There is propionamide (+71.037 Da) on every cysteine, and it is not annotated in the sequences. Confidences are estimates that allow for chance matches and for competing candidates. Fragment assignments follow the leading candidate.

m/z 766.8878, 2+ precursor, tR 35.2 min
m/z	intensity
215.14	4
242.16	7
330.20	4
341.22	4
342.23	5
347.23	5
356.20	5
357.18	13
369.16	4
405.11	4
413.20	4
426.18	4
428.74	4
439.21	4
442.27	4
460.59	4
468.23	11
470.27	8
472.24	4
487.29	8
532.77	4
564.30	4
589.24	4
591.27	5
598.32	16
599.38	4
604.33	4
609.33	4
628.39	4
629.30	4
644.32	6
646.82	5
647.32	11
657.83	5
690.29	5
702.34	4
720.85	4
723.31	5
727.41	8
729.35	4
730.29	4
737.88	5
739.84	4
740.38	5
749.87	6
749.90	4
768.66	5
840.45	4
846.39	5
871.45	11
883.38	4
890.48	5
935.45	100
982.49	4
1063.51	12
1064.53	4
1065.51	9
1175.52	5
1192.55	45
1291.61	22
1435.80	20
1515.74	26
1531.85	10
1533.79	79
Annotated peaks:
347.23  y3 +LSK
604.33  y5 +QE
935.45  y8 +PSM[Oxidation]
468.23  y8^2
1063.51  y9 +Q
1192.55  y10 +E
1291.61  y11 +V
341.22  b3 +LQV
470.27  b4 +E
598.32  b5 +Q
330.20  y3-NH3
871.45  y8-CH4SO
1175.52  y10-NH3
442.27  a4
357.18  int. QVE
Sequence: LQVEQPSM[Oxidation]QELSK
Probability: 99%
Protein: Nesprin-1 (SYNE1, Q8NF91)
Protein positions: 6550-6562
Measured neutral mass: 1531.761 Da

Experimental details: Sample organism: Homo sapiens. Sample details: material: cerebral cortex; clinical group: chronic traumatic encephalopathy; extract: sarkosyl-insoluble fraction. The protease used was trypsin. Run on timsTOF Pro.